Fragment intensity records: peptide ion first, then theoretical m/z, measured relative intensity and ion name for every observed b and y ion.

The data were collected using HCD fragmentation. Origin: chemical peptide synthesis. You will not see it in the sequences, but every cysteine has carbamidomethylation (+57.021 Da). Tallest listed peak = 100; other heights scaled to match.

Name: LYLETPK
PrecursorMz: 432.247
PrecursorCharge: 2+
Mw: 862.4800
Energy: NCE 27
ms2:
- [147.113, 23, "y1"]
- [244.166, 27, "y2"]
- [277.155, 22, "b2"]
- [345.213, 16, "y3"]
- [474.256, 13, "y4"]
- [587.340, 100, "y5"]
- [750.403, 47, "y6"]

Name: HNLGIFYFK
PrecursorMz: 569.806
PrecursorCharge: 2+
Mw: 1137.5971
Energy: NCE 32
ms2:
- [147.113, 83, "y1"]
- [252.109, 100, "b2"]
- [294.181, 79, "y2"]
- [365.193, 22, "b3"]
- [422.215, 16, "b4"]
- [423.219, 6, "b7^2+"]
- [457.245, 50, "y3"]
- [535.299, 43, "b5"]
- [604.313, 37, "y4"]
- [682.367, 78, "b6"]
- [717.397, 13, "y5"]
- [774.419, 45, "y6"]
- [845.430, 45, "b7"]
- [887.503, 54, "y7"]
- [992.499, 9, "b8"]
- [1001.545, 76, "y8"]

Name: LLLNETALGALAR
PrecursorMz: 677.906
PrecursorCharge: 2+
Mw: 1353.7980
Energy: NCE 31
ms2:
- [175.119, 9, "y1"]
- [227.175, 100, "b2"]
- [246.156, 8, "y2"]
- [340.259, 16, "b3"]
- [359.240, 10, "y3"]
- [430.277, 10, "y4"]
- [454.302, 7, "b4"]
- [487.299, 62, "y5"]
- [508.280, 3, "y10^2+"]
- [564.822, 17, "y11^2+"]
- [583.345, 10, "b5"]
- [600.383, 43, "y6"]
- [621.364, 6, "y12^2+"]
- [671.420, 46, "y7"]
- [684.393, 2, "b6"]
- [755.430, 5, "b7"]
- [772.468, 69, "y8"]
- [868.514, 2, "b8"]
- [901.510, 38, "y9"]
- [1015.553, 70, "y10"]
- [1128.637, 49, "y11"]
- [1241.721, 3, "y12"]

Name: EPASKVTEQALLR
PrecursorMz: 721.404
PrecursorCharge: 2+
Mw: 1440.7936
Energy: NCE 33
ms2:
- [175.119, 15, "y1"]
- [227.103, 4, "b2"]
- [288.203, 6, "y2"]
- [298.140, 2, "b3"]
- [385.172, 2, "b4"]
- [401.287, 5, "y3"]
- [465.274, 2, "y8^2+"]
- [472.324, 7, "y4"]
- [513.267, 3, "b5"]
- [529.322, 9, "y9^2+"]
- [572.838, 14, "y10^2+"]
- [600.383, 17, "y5"]
- [608.356, 7, "y11^2+"]
- [612.335, 5, "b6"]
- [656.883, 31, "y12^2+"]
- [713.383, 2, "b7"]
- [729.425, 20, "y6"]
- [830.473, 100, "y7"]
- [929.541, 89, "y8"]
- [970.484, 1, "b9"]
- [1057.636, 20, "y9"]
- [1144.668, 20, "y10"]
- [1154.605, 1, "b11"]
- [1215.706, 13, "y11"]
- [1267.689, 1, "b12"]

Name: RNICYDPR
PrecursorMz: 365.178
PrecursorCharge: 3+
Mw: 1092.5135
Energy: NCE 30
ms2:
- [136.589, 1, "y2^2+"]
- [175.119, 20, "y1"]
- [192.621, 1, "b3^2+"]
- [194.103, 1, "y3^2+"]
- [271.151, 27, "b2"]
- [272.172, 100, "y2"]
- [354.168, 1, "b5^2+"]
- [384.235, 22, "b3"]
- [387.199, 1, "y3"]
- [469.213, 1, "y7^2+"]
- [544.266, 9, "b4"]
- [550.262, 3, "y4"]
- [707.329, 1, "b5"]
- [710.293, 2, "y5"]

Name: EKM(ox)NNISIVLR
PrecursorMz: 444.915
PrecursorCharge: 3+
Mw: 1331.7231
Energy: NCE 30
ms2:
- [175.119, 18, "y1"]
- [258.145, 1, "b2"]
- [288.203, 9, "y2"]
- [317.137, 1, "b5^2+"]
- [387.271, 29, "y3"]
- [500.355, 34, "y4"]
- [587.388, 100, "y5"]
- [633.266, 12, "b5"]
- [700.472, 4, "y6"]

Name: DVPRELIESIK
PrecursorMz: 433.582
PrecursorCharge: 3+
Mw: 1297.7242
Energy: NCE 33
ms2:
- [147.113, 37, "y1"]
- [215.103, 10, "b2"]
- [260.197, 8, "y2"]
- [312.155, 1, "b3"]
- [347.229, 10, "y3"]
- [412.237, 1, "b7^2+"]
- [476.271, 7, "y4"]
- [494.295, 3, "y8^2+"]
- [542.822, 100, "y9^2+"]
- [589.356, 3, "y5"]
- [597.299, 1, "b5"]